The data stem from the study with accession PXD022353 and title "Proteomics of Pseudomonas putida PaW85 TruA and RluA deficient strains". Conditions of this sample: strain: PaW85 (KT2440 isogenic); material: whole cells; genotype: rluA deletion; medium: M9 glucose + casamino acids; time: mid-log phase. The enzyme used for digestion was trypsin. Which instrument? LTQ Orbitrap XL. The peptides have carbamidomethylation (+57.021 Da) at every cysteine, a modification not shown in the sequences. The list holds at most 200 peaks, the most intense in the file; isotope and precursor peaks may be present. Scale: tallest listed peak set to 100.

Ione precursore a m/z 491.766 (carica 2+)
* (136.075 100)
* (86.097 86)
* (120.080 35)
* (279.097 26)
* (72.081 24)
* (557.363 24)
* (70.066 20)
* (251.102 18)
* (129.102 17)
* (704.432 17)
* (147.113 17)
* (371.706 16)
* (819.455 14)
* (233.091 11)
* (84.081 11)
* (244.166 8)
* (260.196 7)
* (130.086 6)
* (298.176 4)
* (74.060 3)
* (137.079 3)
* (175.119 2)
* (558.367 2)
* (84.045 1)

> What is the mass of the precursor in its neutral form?
It is 981.517 Da, since (m/z − 1.00728) × 2 gives that value.

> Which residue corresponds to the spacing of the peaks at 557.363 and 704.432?
They sit 147.069 apart, and that matches phenylalanine (F) (residue mass 147.068).

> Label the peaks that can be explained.
147.113: y1 | 260.196: y2 | 557.363: y5 | 704.432: y6 | 819.455: y7 | 279.097: b2 | 129.102: y1-H2O | 130.086: y1-NH3 | 251.102: a2 | 298.176: internal-PSL | 70.066: Imm-P | 84.081: Imm-K-NH3 | 86.097: Imm-L/I | 120.080: Imm-F | 136.075: Imm-Y | 137.079: Imm-Y M+1 | 558.367: y5 M+1

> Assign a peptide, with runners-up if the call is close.
YDFPSLIK (prob. 99%)

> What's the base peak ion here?
Identity of m/z 136.075: Imm-Y - the immonium ion of tyrosine.

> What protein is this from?
Ribosomal RNA large subunit methyltransferase F (rlmF, Q88P77), residues 18 to 25.